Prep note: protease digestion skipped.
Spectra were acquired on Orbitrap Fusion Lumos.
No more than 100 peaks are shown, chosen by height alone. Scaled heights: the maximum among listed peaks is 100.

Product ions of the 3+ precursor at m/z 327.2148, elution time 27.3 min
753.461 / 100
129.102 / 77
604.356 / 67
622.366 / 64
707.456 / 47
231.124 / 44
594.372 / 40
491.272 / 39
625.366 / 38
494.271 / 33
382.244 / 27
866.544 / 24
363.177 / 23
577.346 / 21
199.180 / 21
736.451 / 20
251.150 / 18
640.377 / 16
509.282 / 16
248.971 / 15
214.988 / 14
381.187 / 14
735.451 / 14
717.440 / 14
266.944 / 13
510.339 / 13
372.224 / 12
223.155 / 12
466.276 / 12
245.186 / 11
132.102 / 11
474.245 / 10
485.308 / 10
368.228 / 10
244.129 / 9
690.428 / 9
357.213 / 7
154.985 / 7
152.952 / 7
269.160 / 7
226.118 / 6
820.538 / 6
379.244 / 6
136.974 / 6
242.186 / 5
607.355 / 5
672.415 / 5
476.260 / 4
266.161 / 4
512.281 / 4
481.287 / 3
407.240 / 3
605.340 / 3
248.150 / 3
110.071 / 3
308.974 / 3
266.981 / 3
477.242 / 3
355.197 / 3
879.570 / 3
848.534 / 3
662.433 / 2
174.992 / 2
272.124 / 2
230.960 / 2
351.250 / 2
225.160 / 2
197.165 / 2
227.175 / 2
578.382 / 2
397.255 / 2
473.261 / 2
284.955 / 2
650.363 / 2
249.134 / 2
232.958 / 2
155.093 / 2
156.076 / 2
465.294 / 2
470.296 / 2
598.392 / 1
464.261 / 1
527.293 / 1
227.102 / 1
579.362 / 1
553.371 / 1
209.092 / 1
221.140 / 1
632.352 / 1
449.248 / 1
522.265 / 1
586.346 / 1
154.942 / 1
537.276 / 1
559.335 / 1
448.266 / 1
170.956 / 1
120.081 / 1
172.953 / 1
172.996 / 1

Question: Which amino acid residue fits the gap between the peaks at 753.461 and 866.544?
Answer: The spacing comes out at 113.083. That corresponds to leucine or isoleucine (L/I), residue mass 113.084.

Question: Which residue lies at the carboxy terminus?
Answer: It is leucine or isoleucine (L/I).

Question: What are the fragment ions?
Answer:
132.102	y1 +L
245.186	y2 +I
382.244	y3 +H
510.339	y4 +K
625.366	y5 +D
753.461	y6 +K
866.544	y7 +I
227.175	b2 +II
470.296	b4 +KD
598.392	b5 +K
735.451	b6 +H
368.228	b6^2+
848.534	b7 +I
607.355	y5-H2O
717.440	b6-H2O
199.180	a2
707.456	a6
820.538	a7
357.213	IKD internal
372.224	KDK internal
379.244	KHI internal
381.187	DKH internal
485.308	IKDK internal
494.271	DKHI internal
509.282	KDKH internal
110.071	immonium H

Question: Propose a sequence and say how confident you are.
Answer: IIKDKHIL
Confidence: firm
Could also be: none